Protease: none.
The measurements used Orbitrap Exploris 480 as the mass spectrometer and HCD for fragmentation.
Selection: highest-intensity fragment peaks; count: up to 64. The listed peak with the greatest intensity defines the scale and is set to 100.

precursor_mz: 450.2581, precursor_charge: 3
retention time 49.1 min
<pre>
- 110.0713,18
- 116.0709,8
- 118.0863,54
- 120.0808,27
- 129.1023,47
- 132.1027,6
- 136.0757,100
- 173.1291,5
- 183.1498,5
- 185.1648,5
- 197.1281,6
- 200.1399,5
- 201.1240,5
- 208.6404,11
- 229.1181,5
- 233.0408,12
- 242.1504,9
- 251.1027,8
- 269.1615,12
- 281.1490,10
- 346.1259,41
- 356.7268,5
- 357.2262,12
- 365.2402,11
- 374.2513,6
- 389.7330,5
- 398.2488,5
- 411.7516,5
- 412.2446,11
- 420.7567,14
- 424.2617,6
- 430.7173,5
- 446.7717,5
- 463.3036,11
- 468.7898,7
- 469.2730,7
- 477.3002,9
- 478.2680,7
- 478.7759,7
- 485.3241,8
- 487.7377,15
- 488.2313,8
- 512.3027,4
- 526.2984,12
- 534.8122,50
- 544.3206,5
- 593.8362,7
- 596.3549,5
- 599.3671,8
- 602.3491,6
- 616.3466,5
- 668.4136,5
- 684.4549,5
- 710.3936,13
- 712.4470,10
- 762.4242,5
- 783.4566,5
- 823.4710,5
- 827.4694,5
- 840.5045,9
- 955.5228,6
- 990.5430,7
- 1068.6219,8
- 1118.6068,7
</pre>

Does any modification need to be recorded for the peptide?
Nope.

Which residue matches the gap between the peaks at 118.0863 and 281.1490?
Here the gap is 163.0627, a match for tyrosine (Y) with its residue mass of 163.0633.

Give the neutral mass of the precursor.
Neutral mass: 1347.752 Da; formula: (m/z − 1.00728) × 3.

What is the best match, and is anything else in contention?
RSLKNLQLDYV, 99%

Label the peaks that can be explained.
y1 (118.0863), immonium Y (136.0757), int. SL-28 (173.1291), int. SL (201.1240), int. LD (229.1181), int. LQ (242.1504), y2 (281.1490), b6(2+) (356.7268), b3 (357.2262), b7-18(2+) (411.7516), b7-17(2+) (412.2446), b7(2+) (420.7567), b8-17(2+) (468.7898), b8(2+) (477.3002), b4 (485.3241), b9-17(2+) (526.2984), b9(2+) (534.8122), y9-18(2+) (544.3206), b5 (599.3671), b10(2+) (616.3466), a6 (684.4549), b6 (712.4470), b7-17 (823.4710), b7 (840.5045), b9 (1068.6219)

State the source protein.
Aldo-keto reductase family 1 member C1 (AKR1C1, Q04828, Homo sapiens), residues 101 to 111; it is shared, with other genes numbering 1.